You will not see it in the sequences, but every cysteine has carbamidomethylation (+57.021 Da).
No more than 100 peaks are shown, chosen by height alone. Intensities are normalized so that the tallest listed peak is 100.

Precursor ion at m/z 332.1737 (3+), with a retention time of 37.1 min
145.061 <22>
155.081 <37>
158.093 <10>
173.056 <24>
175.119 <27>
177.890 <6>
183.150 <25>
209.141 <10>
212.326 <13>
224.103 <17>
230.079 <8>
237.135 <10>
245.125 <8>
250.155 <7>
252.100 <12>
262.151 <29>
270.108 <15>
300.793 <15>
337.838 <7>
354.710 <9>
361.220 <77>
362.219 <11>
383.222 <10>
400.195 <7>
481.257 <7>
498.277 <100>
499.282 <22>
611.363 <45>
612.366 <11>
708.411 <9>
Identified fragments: {"498.277": "y4", "361.220": "y3", "611.363": "y5", "155.081": "GP internal", "262.151": "y2", "175.119": "y1", "173.056": "GD internal", "145.061": "GD-CO internal", "499.282": "y4 isotope", "270.108": "DGP internal", "612.366": "y5 isotope", "383.222": "y7(2+)", "158.093": "y1-NH3", "209.141": "HV-CO internal", "237.135": "HV internal", "354.710": "y6(2+)", "708.411": "y6", "245.125": "y2-NH3", "230.079": "b3", "481.257": "y4-NH3"}
Candidate: GGDGPLHVSR
Confidence: 99%
Modified residues: none
Calculated monoisotopic mass: 993.4992 Da
Error: +0.1 ppm
Matched intensity: 80%
Bond coverage: 7 of 9
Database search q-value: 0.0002

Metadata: Organism(s): Rattus norvegicus. Conditions of this sample: strain: Sprague-Dawley; material: liver; treatment: none (standard diet alone); dose: 0 mg/kg body weight; medium: standard diet; time: 12 weeks. Cleaved with trypsin. MS/MS on Q Exactive, fragmentation by HCD.